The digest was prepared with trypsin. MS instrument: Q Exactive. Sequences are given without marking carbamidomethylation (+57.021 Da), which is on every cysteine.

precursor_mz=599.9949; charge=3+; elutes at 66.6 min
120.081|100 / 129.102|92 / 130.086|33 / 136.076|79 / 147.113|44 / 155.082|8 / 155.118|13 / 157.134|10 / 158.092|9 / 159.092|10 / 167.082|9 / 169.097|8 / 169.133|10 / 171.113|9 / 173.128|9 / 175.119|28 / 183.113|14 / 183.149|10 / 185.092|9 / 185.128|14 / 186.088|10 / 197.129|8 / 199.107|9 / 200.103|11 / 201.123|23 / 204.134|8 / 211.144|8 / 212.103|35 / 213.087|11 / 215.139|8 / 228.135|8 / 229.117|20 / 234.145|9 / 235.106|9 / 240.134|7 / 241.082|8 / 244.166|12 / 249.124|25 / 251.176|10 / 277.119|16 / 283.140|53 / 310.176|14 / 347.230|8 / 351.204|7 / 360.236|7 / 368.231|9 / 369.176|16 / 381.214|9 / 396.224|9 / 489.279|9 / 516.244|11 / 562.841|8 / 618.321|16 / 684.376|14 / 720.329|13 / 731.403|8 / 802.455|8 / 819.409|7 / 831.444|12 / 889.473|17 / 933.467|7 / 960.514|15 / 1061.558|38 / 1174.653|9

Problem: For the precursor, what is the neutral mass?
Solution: Take the m/z, subtract 1.00728, multiply what remains by 3, and you get 1796.963 Da.

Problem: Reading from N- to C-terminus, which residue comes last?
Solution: K, lysine.

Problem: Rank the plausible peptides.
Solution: LDIPNAITASAIEEGRK
Confidence in the match: 99%

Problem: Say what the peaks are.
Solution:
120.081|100 ? / 129.102|92 y1-H2O / 130.086|33 y1-NH3 / 136.076|79 ? / 147.113|44 y1 / 155.082|8 ? / 155.118|13 ? / 157.134|10 ? / 158.092|9 ? / 159.092|10 ? / 167.082|9 ? / 169.097|8 ? / 169.133|10 ? / 171.113|9 ? / 173.128|9 ? / 175.119|28 ? / 183.113|14 ? / 183.149|10 ? / 185.092|9 ? / 185.128|14 ? / 186.088|10 ? / 197.129|8 ? / 199.107|9 ? / 200.103|11 ? / 201.123|23 a2 / 204.134|8 ? / 211.144|8 ? / 212.103|35 ? / 213.087|11 ? / 215.139|8 ? / 228.135|8 ? / 229.117|20 b2 / 234.145|9 ? / 235.106|9 ? / 240.134|7 ? / 241.082|8 ? / 244.166|12 ? / 249.124|25 ? / 251.176|10 ? / 277.119|16 ? / 283.140|53 internal PNA / 310.176|14 ? / 347.230|8 ? / 351.204|7 ? / 360.236|7 y3 / 368.231|9 ? / 369.176|16 ? / 381.214|9 ? / 396.224|9 internal IPNA / 489.279|9 y4 / 516.244|11 ? / 562.841|8 ? / 618.321|16 y5 / 684.376|14 ? / 720.329|13 ? / 731.403|8 y6 / 802.455|8 ? / 819.409|7 ? / 831.444|12 ? / 889.473|17 y8 / 933.467|7 ? / 960.514|15 y9 / 1061.558|38 y10 / 1174.653|9 y11

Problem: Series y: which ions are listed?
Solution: y1, y3, y4, y5, y6, y8, y9, y10 and y11.

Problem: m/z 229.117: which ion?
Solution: m/z 229.117 = b2; the first 2 residues (LD), charge 1+.

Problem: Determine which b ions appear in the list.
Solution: b2.